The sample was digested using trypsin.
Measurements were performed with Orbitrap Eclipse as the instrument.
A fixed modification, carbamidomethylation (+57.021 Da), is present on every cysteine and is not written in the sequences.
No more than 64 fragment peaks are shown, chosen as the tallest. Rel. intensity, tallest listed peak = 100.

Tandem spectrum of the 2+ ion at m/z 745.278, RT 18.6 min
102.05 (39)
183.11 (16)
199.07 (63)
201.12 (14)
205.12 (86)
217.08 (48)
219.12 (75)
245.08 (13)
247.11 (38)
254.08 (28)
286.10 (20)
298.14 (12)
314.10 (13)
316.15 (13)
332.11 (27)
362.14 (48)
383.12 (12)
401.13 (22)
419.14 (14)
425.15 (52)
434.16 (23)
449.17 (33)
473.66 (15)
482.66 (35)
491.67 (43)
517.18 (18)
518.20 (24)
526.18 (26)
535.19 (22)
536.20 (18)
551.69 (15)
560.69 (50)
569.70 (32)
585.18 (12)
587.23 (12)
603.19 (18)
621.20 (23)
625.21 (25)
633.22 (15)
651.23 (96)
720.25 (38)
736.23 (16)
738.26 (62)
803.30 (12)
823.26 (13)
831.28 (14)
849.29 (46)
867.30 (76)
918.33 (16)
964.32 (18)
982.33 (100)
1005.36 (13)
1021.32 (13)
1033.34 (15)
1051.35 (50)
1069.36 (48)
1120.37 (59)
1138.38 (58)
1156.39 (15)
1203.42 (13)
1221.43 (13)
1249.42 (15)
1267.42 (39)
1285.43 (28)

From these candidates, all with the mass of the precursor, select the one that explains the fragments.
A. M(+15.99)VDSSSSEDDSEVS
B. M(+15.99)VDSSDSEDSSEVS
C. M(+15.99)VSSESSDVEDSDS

B
Count the b and y ions that match: 8 for A, 12 for B and 3 for C.

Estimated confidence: 0.99
Assignments: [(205.12, "y2"), (247.11, "b2"), (362.14, "b3"), (449.17, "b4"), (536.20, "b5"), (651.23, "b6"), (738.26, "b7"), (867.30, "b8"), (982.33, "b9"), (1069.36, "b10"), (1156.39, "b11"), (1285.43, "b12"), (316.15, "y3-H2O"), (183.11, "b2-CH4SO"), (298.14, "b3-CH4SO"), (518.20, "b5-H2O"), (587.23, "b6-CH4SO"), (633.22, "b6-H2O"), (720.25, "b7-H2O"), (803.30, "b8-CH4SO"), (849.29, "b8-H2O"), (918.33, "b9-CH4SO"), (964.32, "b9-H2O"), (1005.36, "b10-CH4SO"), (1051.35, "b10-H2O"), (1138.38, "b11-H2O"), (1221.43, "b12-CH4SO"), (1267.42, "b12-H2O"), (219.12, "a2"), (199.07, "SE-H2O internal"), (217.08, "SE internal"), (245.08, "ED internal"), (314.10, "DSE-H2O internal"), (332.11, "DSE internal"), (419.14, "SDSE internal"), (102.05, "immonium E")]